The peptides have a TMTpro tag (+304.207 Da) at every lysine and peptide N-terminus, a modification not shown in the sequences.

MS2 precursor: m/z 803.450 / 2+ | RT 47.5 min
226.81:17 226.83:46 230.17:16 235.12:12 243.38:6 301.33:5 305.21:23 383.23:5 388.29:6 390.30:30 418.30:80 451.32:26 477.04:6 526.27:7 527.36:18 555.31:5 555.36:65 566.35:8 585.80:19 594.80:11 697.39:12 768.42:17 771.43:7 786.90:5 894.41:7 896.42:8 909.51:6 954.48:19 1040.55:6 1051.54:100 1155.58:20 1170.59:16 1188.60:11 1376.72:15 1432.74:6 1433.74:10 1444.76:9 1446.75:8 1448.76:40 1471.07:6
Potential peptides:
1. IHPGEAMDK | secure
Matched intensity: 68%
Bonds covered: 7 of 8
Measured neutral mass: 1604.885 Da
Stretches of unproven order: G4-E5
Interpreted peaks: 235.12: internal HP | 305.21: whole tag | 390.30: a1+ | 418.30: b1+ | 451.32: y1+ | 526.27: y7++ | 527.36: a2+ | 555.36: b2+ | 566.35: y2+ | 585.80: y8-H2O++ | 594.80: y8++ | 697.39: y3+ | 768.42: y4+ | 909.51: b6+ | 954.48: y6+ | 1040.55: b7+ | 1051.54: y7+ | 1155.58: b8+ | 1170.59: y8-H2O+ | 1188.60: y8+

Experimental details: Digestion was done with trypsin. What were the spectra measured on? Orbitrap Fusion Lumos.